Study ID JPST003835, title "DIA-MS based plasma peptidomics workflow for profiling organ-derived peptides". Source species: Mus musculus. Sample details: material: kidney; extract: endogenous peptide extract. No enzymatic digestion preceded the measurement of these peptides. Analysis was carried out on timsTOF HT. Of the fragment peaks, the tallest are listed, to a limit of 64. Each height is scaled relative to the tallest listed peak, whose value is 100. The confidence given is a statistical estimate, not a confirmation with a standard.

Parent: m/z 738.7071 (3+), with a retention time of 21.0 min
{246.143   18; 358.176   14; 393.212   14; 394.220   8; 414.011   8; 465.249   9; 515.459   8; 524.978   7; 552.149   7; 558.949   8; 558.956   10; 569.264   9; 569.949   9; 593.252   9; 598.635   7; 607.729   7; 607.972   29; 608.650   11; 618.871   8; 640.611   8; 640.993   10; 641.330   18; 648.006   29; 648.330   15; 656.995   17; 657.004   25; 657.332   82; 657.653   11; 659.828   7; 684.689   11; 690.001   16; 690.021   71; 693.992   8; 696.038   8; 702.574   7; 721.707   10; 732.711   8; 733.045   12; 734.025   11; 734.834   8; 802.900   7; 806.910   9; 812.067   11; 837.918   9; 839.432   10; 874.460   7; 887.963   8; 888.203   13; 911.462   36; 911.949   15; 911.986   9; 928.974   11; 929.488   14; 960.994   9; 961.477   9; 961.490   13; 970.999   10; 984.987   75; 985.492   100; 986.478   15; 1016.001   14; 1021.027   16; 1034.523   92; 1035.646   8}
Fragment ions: 985.492 [b(18)(2+) isotope] | 1034.523 [b(19)(2+)] | 984.987 [b(18)(2+)] | 911.462 [b(17)(2+)] | 246.143 [y(2)] | 986.478 [y(17)(2+)] | 393.212 [y(3)] | 358.176 [b(4)] | 733.045 [prec-H2O(3+) isotope] | 928.974 [y(16)(2+)] | 837.918 [b(16)(2+)] | 465.249 [AFFV internal] | 569.264 [b(6)] | 732.711 [prec-H2O(3+)]
Call: GKGDPNKPRGKMSSYAFFVQ [strong, 90%]
Modifications: none
Chemical formula: C99H152N28O28S
Monoisotopic mass: 2213.1052 Da
Share of listed intensity explained: 38%
Cleavages seen: 7 of 19
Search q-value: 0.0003
Protein match: High mobility group protein B2 (Hmgb2, P30681)
Position in protein: 2-21
Observed mass: 2213.099 Da
Stretches of unproven order: G1-G3, P5-N6, K7-A16